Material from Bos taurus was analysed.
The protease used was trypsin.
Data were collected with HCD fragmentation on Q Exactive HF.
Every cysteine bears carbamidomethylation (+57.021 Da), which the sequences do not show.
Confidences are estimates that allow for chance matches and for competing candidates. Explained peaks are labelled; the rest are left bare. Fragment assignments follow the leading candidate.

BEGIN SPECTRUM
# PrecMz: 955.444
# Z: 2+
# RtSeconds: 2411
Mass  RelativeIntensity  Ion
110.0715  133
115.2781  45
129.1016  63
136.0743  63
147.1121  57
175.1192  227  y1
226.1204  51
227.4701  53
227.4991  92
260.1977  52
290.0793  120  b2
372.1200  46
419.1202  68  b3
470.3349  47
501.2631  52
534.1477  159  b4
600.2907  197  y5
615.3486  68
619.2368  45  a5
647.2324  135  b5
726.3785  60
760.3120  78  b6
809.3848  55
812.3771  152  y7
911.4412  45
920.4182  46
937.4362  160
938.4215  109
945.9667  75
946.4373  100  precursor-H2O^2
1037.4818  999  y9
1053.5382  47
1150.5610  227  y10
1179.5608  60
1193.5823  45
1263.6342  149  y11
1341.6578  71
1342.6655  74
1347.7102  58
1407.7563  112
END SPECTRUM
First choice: CEEDLLLPQPDCPAPR [almost certain]
Mods: only the fixed ones
Chemical formula: C80H128N22O28S2
Calculated monoisotopic mass: 1908.8710 Da
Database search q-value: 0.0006
Protein's organism: Bos taurus
Neutral mass: 1908.873 Da
Order not fixed by the main ion series: C1-E2, P8-Q9, P10-D11, C12-P15